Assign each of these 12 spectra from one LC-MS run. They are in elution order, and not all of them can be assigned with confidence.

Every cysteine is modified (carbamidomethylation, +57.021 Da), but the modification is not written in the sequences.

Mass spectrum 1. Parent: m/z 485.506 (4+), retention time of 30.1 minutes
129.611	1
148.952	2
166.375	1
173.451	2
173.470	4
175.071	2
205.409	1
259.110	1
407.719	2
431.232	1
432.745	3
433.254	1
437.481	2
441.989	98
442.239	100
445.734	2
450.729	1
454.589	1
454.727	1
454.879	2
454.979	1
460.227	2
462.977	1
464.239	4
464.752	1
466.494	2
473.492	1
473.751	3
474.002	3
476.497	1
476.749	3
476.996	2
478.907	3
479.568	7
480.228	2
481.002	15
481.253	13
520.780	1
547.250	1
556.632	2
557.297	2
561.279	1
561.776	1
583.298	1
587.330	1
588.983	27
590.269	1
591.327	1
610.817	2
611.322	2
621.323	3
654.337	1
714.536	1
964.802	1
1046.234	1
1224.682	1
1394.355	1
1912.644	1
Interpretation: unknown

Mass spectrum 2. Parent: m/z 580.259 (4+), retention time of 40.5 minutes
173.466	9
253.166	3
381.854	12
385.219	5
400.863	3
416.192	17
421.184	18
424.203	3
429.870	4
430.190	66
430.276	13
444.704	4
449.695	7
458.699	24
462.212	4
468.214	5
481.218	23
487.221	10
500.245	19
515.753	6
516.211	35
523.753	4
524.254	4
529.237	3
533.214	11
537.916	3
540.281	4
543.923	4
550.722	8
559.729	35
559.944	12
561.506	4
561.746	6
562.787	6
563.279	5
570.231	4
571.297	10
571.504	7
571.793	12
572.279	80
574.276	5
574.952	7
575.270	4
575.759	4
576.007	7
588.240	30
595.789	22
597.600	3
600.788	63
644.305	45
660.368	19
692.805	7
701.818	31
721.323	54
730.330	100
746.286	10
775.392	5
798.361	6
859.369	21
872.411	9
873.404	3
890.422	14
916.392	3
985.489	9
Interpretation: AREGDCGLGDSGPPGTSGRDNSR
Estimated confidence: 0.90
Could also be: none in contention
PTMs: only the fixed ones; Bond coverage: 9 of 22
Marked peaks: y10++ (523.753); y11++ (572.279); y11+++ (381.854); y12++ (600.788); y12+++ (400.863); y13++ (644.305); y13+++ (429.870); y14++ (701.818); y14+++ (468.214); y15++ (730.330); y15+++ (487.221); y17+++ (543.923); b5 (529.237); b7 (746.286); b8 (859.369); b8++ (430.190); b9 (916.392); b9++ (458.699); b10++ (516.211); b11++ (559.729); b12++ (588.240); y11-H2O++ (563.279); y14-H2O++ (692.805); y15-H2O++ (721.323); b8-H2O++ (421.184); b9-H2O++ (449.695); b11-H2O++ (550.722); parent-H2O++++ (575.759); parent-NH3++++ (576.007); y10++ iso1 (524.254)

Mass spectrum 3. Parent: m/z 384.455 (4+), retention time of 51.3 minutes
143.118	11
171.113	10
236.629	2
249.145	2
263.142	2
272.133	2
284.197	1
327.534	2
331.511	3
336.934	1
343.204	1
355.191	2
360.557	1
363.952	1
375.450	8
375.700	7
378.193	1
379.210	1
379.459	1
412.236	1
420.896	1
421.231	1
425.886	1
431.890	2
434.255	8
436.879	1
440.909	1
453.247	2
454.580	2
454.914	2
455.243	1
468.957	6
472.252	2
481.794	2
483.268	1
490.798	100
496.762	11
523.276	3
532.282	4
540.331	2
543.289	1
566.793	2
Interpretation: DRLSASDM[Oxidation]LQVRK
Estimated confidence: 0.90
Could also be: none in contention
PTMs: oxidation on M8; Bond coverage: 4 of 12
Marked peaks: y7++ (453.247); y8++ (496.762); y8+++ (331.511); y9++ (532.282); y9+++ (355.191); b2 (272.133); b4 (472.252); b4++ (236.629); b5 (543.289); y9-H2O++ (523.276); y10-H2O++ (566.793); b5-H2O++ (263.142)

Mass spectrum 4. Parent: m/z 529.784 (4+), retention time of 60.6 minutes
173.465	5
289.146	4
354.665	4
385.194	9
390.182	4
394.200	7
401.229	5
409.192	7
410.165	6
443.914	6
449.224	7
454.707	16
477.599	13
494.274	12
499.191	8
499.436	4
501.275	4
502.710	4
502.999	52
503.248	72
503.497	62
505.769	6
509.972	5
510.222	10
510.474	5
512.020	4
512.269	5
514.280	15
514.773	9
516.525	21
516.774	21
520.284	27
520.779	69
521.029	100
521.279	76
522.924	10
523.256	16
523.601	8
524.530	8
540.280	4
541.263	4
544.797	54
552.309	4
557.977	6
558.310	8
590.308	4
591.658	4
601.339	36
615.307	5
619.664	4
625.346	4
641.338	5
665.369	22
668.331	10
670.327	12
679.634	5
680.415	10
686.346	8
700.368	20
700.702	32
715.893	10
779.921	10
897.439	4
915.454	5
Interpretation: QNTTLGATQLTERPACVKK
Estimated confidence: 0.99
Could also be: none in contention
PTMs: only the fixed ones; Bond coverage: 10 of 18
Marked peaks: y8++ (494.274); y9++ (544.797); y10++ (601.339); y10+++ (401.229); y11++ (665.369); y11+++ (443.914); y12++ (715.893); y12+++ (477.599); y13+++ (501.275); y14++ (779.921); y14+++ (520.284); y15+++ (557.977); y16+++ (591.658); y17+++ (625.346); b6 (615.307); b7 (686.346); b9 (915.454); b5-H2O (540.280); b5-NH3 (541.263); b7-H2O (668.331); b9-H2O (897.439); y15+++ iso1 (558.310)

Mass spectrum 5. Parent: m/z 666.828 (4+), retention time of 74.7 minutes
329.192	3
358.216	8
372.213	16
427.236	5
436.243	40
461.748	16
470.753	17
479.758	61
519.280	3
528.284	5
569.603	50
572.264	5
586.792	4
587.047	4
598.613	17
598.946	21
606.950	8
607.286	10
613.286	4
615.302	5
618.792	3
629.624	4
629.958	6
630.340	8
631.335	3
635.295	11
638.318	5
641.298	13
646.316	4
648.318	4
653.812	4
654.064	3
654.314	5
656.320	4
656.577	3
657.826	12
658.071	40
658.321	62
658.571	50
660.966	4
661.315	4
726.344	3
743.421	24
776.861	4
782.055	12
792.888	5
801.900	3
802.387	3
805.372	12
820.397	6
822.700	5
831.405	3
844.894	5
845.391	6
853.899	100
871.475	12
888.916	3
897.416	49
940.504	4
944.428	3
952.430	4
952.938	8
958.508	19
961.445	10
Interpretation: TARPFGIQSPGTSQIEQSPM[Oxidation]M[Oxidation]GRR
Estimated confidence: 0.90
Could also be: none in contention
PTMs: oxidation on M20 and oxidation on M21; Bond coverage: 10 of 23
Marked peaks: y10++ (618.792); y12++ (726.344); y13++ (776.861); y14++ (805.372); y15++ (853.899); y15+++ (569.603); y16++ (897.416); y16+++ (598.613); y17++ (961.445); y17+++ (641.298); y22+++ (831.405); b3 (329.192); b6 (630.340); b7 (743.421); b7++ (372.213); b8 (871.475); b8++ (436.243); b9 (958.508); b9++ (479.758); b10++ (528.284); y10-CH4SO++ (586.792); y15-H2O++ (844.894); y15-NH3++ (845.391); y17-H2O++ (952.430); y17-NH3++ (952.938); b8-H2O++ (427.236); b9-H2O (940.504); b9-H2O++ (470.753); b10-H2O++ (519.280); y16+++ iso1 (598.946)

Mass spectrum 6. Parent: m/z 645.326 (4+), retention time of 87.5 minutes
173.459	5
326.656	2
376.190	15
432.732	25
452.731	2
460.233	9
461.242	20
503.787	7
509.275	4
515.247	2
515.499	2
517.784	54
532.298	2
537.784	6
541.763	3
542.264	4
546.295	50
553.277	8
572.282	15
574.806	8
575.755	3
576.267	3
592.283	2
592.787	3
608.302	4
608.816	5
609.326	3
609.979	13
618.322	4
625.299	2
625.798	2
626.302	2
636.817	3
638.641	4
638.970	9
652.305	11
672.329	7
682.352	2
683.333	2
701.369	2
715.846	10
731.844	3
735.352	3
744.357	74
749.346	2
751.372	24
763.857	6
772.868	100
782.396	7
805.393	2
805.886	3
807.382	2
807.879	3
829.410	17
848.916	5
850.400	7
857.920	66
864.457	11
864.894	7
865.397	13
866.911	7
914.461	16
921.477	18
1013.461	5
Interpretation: HSLGQEVIGIGGSQDESEVPVRER
Estimated confidence: 0.90
Could also be: none in contention
PTMs: none; Bond coverage: 9 of 23
Marked peaks: y10++ (608.302); y11++ (672.329); y12++ (715.846); y13++ (744.357); y14++ (772.868); y15++ (829.410); y15+++ (553.277); y16++ (857.920); y16+++ (572.282); y17++ (914.461); y17+++ (609.979); b6 (652.305); b6++ (326.656); b7 (751.372); b7++ (376.190); b8 (864.457); b8++ (432.732); b9 (921.477); b9++ (461.242); b10++ (517.784); b11++ (546.295); b12++ (574.806); b13++ (618.322); b14++ (682.352); y13-H2O++ (735.352); y14-H2O++ (763.857); y16-H2O++ (848.916); b9-NH3++ (452.731); b10-NH3++ (509.275); b11-NH3++ (537.784)

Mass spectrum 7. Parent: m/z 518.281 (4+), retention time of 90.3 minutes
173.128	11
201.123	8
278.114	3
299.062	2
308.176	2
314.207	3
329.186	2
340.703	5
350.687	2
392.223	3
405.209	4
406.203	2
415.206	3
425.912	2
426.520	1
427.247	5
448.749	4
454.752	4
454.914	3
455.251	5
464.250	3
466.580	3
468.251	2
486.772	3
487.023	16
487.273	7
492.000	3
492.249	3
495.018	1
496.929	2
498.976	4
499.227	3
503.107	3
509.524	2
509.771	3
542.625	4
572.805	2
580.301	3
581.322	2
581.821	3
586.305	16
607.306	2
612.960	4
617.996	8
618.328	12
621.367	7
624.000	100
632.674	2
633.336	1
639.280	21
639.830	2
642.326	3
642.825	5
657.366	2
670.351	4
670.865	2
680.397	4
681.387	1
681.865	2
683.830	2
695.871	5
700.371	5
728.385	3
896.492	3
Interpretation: SLLMERDALKPNSPLTER
Estimated confidence: 0.90
Could also be: none in contention
PTMs: none; Bond coverage: 7 of 17
Marked peaks: y3 (405.209); y5++ (308.176); y12++ (670.865); y14+++ (542.625); y15+++ (586.305); y16+++ (624.000); y16++++ (468.251); b2 (201.123); b3 (314.207); b13++ (728.385); b17+++ (632.674); a2 (173.128)

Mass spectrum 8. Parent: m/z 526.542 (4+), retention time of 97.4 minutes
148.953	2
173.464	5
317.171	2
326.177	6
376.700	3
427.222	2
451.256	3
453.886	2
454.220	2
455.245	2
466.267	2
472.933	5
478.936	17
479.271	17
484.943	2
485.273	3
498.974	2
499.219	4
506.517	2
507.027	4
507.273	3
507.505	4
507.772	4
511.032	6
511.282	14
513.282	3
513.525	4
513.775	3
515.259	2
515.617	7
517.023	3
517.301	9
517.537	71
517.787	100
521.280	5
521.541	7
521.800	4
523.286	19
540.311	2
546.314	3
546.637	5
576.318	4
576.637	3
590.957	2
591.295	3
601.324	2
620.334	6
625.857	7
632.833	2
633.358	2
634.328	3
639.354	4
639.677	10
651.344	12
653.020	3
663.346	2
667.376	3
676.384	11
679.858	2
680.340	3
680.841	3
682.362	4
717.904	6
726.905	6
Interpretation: KSDISTLGHLVVTTQGGYVK
Estimated confidence: 0.90
Could also be: none in contention
PTMs: none; Bond coverage: 7 of 19
Marked peaks: y4 (466.267); y5 (523.286); y6 (651.344); y6++ (326.177); y7++ (376.700); y8++ (427.222); b11++ (576.318); b12++ (625.857); b13++ (676.384); b13+++ (451.256); b14++ (726.905); b14+++ (484.943); b16+++ (546.637); b19+++ (653.020); y6-NH3 (634.328); b10-H2O++ (517.787); b13-H2O++ (667.376); b14-H2O++ (717.904); b14+++ iso1 (485.273)

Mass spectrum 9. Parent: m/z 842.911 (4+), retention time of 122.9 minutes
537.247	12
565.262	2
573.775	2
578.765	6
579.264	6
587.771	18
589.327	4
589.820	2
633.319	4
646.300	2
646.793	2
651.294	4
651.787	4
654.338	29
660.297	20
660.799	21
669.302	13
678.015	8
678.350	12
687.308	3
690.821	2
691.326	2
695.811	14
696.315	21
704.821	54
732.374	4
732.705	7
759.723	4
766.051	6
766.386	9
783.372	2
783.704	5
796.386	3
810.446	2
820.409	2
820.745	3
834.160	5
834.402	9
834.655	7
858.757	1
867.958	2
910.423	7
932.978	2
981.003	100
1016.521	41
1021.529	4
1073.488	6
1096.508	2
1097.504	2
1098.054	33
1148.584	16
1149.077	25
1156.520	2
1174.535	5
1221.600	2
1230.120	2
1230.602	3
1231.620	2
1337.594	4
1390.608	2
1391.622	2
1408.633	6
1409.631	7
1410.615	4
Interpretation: RTPMFYNYTYAPEDTEVLRPYSNVSNLK
Estimated confidence: 0.90
Could also be: none in contention
PTMs: none; Bond coverage: 11 of 27
Marked peaks: y9 (1021.529); y10++ (589.327); y14++ (810.446); y15++ (867.958); y17++ (981.003); y17+++ (654.338); y18++ (1016.521); y18+++ (678.015); y19++ (1098.054); y19+++ (732.374); y20++ (1148.584); y20+++ (766.051); y21++ (1230.120); y21+++ (820.409); b5 (633.319); b6 (796.386); b7 (910.423); b8 (1073.488); b8++ (537.247); b9 (1174.535); b9++ (587.771); b10 (1337.594); b10++ (669.302); b11 (1408.633); b11++ (704.821); b18++ (1096.508); b19+++ (783.372); y21-NH3++ (1221.600); b9-H2O (1156.520); b9-H2O++ (578.765); b9-NH3++ (579.264); b10-H2O++ (660.297); b11-NH3 (1391.622); b11-H2O++ (695.811); b11-NH3++ (696.315); b10-H2O++ iso1 (660.799); y18+++ iso1 (678.350); y19+++ iso1 (732.705); y20+++ iso1 (766.386); b19+++ iso1 (783.704); y21+++ iso1 (820.745); y20++ iso1 (1149.077); b11 iso1 (1409.631)

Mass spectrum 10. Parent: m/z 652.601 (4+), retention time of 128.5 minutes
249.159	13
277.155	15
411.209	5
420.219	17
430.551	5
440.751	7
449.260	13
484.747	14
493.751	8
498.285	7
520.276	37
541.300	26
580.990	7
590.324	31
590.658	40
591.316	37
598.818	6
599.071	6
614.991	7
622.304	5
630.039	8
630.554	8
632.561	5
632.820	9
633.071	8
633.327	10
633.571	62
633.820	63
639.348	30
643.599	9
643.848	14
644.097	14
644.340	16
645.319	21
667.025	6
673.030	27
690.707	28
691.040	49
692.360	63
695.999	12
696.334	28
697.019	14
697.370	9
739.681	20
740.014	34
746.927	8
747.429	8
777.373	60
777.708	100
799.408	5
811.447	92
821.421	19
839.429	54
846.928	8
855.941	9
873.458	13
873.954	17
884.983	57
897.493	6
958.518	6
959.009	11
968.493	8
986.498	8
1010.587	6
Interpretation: VLRVNESVIKPEQEFFTAPFEK
Estimated confidence: 0.90
Could also be: none in contention
PTMs: none; Bond coverage: 8 of 21
Marked peaks: y4 (520.276); y5 (591.316); y6 (692.360); y7 (839.429); y7++ (420.219); y8 (986.498); y8++ (493.751); y10++ (622.304); y14++ (855.941); b8++ (449.260); b13++ (746.927); b13+++ (498.285); b14++ (811.447); b14+++ (541.300); b15++ (884.983); b15+++ (590.324); b16++ (958.518); b16+++ (639.348); b17+++ (673.030); y7-H2O (821.421); y7-H2O++ (411.209); y8-H2O (968.493); y8-H2O++ (484.747); y14-H2O++ (846.928); b8-NH3++ (440.751); b15+++ iso1 (590.658); b13++ iso1 (747.429)

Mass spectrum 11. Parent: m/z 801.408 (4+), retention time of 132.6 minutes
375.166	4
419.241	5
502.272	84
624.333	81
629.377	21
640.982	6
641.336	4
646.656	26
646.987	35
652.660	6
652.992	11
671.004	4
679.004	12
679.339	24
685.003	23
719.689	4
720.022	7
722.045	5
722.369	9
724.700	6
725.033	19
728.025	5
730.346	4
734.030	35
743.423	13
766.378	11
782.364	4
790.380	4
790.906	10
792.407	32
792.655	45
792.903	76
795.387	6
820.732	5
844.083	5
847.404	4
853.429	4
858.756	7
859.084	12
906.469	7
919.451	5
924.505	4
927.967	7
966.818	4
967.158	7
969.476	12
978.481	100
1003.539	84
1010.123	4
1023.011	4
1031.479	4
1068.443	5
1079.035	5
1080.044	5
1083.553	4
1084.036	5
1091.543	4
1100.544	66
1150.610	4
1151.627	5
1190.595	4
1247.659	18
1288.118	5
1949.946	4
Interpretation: TPLTNRVWEDRPSSAGSTPFPYNPLIMR
Estimated confidence: 0.90
Could also be: none in contention
PTMs: none; Bond coverage: 8 of 27
Marked peaks: y3 (419.241); y5 (629.377); y6 (743.423); y7 (906.469); y8 (1003.539); y8++ (502.272); y9 (1150.610); y10 (1247.659); y10++ (624.333); b17++ (927.967); b18++ (978.481); b18+++ (652.660); b19+++ (685.003); b20++ (1100.544); b20+++ (734.030); b21+++ (766.378); b22+++ (820.732); b23+++ (858.756); b15-NH3++ (847.404); b17-NH3++ (919.451); b18-H2O++ (969.476); b20-H2O++ (1091.543); PYN internal (375.166); b18+++ iso1 (652.992); b23+++ iso1 (859.084)

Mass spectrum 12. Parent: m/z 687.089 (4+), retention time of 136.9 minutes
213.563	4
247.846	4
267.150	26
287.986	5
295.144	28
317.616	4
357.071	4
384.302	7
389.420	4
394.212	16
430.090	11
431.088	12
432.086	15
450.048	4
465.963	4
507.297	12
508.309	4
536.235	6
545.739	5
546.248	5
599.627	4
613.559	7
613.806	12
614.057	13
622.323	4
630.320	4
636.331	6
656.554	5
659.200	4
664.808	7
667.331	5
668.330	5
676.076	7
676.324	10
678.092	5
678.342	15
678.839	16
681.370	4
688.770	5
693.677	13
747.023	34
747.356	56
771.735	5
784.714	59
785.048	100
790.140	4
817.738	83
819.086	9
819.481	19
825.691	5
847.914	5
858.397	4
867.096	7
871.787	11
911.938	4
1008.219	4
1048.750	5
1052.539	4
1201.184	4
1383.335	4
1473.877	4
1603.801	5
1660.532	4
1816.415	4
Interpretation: FFVLCGDLVHAMPGTPWRQEQTR
Estimated confidence: 0.90
Could also be: none in contention
PTMs: only the fixed ones; Bond coverage: 8 of 22
Marked peaks: y11++ (678.342); y14++ (847.914); y16+++ (636.331); y18+++ (693.677); y19+++ (747.023); y20+++ (784.714); y21+++ (817.738); y21++++ (613.559); b2 (295.144); b3 (394.212); b4 (507.297); b5 (667.331); b11++ (630.320); a2 (267.150); y21++++ iso1 (613.806); y21++++ iso2 (614.057); y11++ iso1 (678.839); y19+++ iso1 (747.356); y20+++ iso1 (785.048)

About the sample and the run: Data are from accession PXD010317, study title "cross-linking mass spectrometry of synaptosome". The sample under study is from Mus musculus. Synaptosomes/microsomes isolated by sucrose-gradient centrifugation, cross-linked with 1 mM DSSO, reduced, alkylated, Lys-C/trypsin digested, SCX fractionated; C18 reversed-phase LC on Orbitrap with CID-MS2-MS3-ETD-MS2 acquisition. Recorded for this sample: run type: fraction series; strain: C57BL/6; material: hippocampus; extract: synaptosome fraction; treatment: DSSO cross-linking; fraction: SCX fraction 18. Proteins were digested with trypsin. Instrument used: LTQ Orbitrap Elite. Fragmentation used: CID.